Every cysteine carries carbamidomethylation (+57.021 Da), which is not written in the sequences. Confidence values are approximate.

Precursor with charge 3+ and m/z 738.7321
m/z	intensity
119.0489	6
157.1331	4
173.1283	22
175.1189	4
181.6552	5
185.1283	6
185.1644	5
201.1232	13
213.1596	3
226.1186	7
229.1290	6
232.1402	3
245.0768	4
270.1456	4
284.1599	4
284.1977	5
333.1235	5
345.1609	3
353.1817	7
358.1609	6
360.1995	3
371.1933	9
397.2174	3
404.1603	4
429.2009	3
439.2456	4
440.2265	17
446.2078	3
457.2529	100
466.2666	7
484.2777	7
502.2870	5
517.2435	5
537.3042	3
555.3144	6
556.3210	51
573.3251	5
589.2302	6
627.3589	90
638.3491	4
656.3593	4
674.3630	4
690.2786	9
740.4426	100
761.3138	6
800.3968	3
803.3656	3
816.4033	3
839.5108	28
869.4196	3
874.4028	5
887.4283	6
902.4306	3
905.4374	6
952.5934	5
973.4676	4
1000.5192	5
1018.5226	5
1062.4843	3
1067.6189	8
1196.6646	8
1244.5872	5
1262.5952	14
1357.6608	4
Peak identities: 175.1189 (y1), 232.1402 (y2), 360.1995 (y3), 457.2529 (y4), 229.1290 (y4++), 556.3210 (y5), 627.3589 (y6), 740.4426 (y7), 839.5108 (y8), 952.5934 (y9), 1067.6189 (y10), 1196.6646 (y11), 201.1232 (b2), 502.2870 (b5), 573.3251 (b6), 905.4374 (b9), 1018.5226 (b10), 1262.5952 (b12), 440.2265 (y4-NH3), 270.1456 (b3-H2O), 371.1933 (b4-H2O), 484.2777 (b5-H2O), 555.3144 (b6-H2O), 656.3593 (b7-H2O), 887.4283 (b9-H2O), 1000.5192 (b10-H2O), 1244.5872 (b12-H2O), 1357.6608 (b13-H2O), 173.1283 (a2), 157.1331 (LA-CO internal), 185.1283 (LA internal), 185.1644 (LV-CO internal), 213.1596 (LV internal), 226.1186 (PQ internal), 245.0768 (ED internal), 284.1977 (VIA internal), 333.1235 (ATC internal), 345.1609 (CAI internal), 358.1609 (IED internal), 404.1603 (ATCA internal), 429.2009 (AIED internal), 446.2078 (LATC internal)
Top hit: SLSTLATCAIEDLVIAVPQGR (near certain, 99%)
Monoisotopic mass: 2213.1726 Da
Matched intensity: 86%
Observed mass: 2213.174 Da
Specificity: one end was not made by the enzyme
Residues whose order the peaks leave open: S1-L2, S3-L5, T7-A9

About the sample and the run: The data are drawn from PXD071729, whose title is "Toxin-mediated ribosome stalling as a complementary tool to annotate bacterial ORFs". The material is from Mycobacterium tuberculosis H37Rv. Digestion enzyme: trypsin. Spectra from Orbitrap Eclipse.